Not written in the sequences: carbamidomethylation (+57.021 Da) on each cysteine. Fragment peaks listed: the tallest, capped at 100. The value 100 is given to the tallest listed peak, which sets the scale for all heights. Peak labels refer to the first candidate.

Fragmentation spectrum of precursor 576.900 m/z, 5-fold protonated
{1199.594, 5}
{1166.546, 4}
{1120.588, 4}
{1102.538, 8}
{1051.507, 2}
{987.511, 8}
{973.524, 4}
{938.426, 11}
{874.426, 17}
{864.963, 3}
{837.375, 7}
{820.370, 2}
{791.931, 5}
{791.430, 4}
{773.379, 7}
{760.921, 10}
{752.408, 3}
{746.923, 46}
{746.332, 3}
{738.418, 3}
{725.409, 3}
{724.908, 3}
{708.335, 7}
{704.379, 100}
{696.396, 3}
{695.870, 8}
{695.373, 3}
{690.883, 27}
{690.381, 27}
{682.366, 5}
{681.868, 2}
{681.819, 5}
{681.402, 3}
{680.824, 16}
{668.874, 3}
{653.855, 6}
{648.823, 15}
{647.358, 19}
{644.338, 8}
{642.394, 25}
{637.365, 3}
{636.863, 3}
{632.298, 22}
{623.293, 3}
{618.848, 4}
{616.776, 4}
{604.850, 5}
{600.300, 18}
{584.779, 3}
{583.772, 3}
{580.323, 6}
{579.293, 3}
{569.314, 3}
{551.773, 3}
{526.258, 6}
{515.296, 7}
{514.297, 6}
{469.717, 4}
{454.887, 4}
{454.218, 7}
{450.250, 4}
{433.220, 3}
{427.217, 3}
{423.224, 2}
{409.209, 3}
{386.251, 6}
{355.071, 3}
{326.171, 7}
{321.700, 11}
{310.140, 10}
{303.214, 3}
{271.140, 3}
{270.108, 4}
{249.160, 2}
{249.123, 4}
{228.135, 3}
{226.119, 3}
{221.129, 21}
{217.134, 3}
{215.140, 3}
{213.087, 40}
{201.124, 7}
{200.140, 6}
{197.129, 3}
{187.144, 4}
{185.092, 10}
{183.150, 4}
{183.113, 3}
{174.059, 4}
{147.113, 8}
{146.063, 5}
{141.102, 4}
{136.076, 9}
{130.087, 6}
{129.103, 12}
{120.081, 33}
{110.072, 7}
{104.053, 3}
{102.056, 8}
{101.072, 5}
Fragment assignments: 147.113 [y1]; 303.214 [y2]; 450.250 [y3]; 579.293 [y4]; 708.335 [y5]; 837.375 [y6]; 938.426 [y7]; 469.717 [y7++]; 1051.507 [y8]; 526.258 [y8++]; 1166.546 [y9]; 583.772 [y9++]; 632.298 [y10++]; 680.824 [y11++]; 454.218 [y11+++]; 249.123 [b2]; 569.314 [b9++]; 618.848 [b10++]; 647.358 [b11++]; 704.379 [b12++]; 760.921 [b13++]; 129.103 [y1-H2O]; 130.087 [y1-NH3]; 386.251 [y3-CH4SO]; 433.220 [y3-NH3]; 515.296 [y4-CH4SO]; 644.338 [y5-CH4SO]; 773.379 [y6-CH4SO]; 874.426 [y7-CH4SO]; 987.511 [y8-CH4SO]; 1102.538 [y9-CH4SO]; 551.773 [y9-CH4SO++]; 1199.594 [y10-CH4SO]; 600.300 [y10-CH4SO++]; 623.293 [y10-H2O++]; 648.823 [y11-CH4SO++]; 973.524 [b8-NH3]; 1120.588 [b9-NH3]; 695.373 [b12-H2O++]; 695.870 [b12-NH3++]; 752.408 [b13-NH3++]; 221.129 [a2]; 185.092 [int. PD-CO]; 187.144 [int. IT-CO]; 197.129 [int. IT-H2O]; 200.140 [int. NL-CO]; 213.087 [int. PD]; 215.140 [int. IT]; 228.135 [int. NL]; 271.140 [int. VGN]; 310.140 [int. PPD]; 326.171 [int. PDI]; 423.224 [int. LPPD]; 427.217 [int. PDIT]; 101.072 [imm(Q)]; 102.056 [imm(E)]; 104.053 [imm(M)]; 120.081 [imm(F)]
Candidate sequences:
  TFTQRSRLFVGNLPPDITEEEM[+15.9949]RK (99%)
Modifications: oxidation on M22; Chemical formula: C125H202N36O40S; Calculated monoisotopic mass: 2879.4600 Da; Bond coverage: 16 of 23; Protein match: Non-POU domain-containing octamer-binding protein (NONO, Q15233); Measured neutral mass: 2879.464 Da; Residues the ladder does not order: T1-F2, T3-F9

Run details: Organism of origin: Homo sapiens. Frag. method: HCD.